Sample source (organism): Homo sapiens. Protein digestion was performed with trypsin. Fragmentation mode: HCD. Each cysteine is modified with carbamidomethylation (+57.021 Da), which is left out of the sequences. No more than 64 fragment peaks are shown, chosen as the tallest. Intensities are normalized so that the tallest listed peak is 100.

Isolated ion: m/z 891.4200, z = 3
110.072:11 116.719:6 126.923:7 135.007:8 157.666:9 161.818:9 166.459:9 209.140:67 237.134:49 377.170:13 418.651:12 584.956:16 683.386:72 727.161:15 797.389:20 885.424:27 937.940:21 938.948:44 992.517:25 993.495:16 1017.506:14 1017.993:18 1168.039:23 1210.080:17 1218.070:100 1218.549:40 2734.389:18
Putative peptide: HVTTAEGTPGTTDQEGPPPDGPPEKR with an M+1 precursor - 55%; else HVTTAEGTPGTTDQ[Deamidated]EGPPPDGPPEKR - 5%; else something unlisted - 40%
Neutral mass: 2671.238 Da (M+1 peak)
Fragment ions for the first candidate: 110.072 (immonium H); 209.140 (a2); 237.134 (b2); 683.386 (y6); 797.389 (b8); 885.424 (parent-17(3+)); 937.940 (y18(2+)); 992.517 (y9); 1218.070 (y24(2+))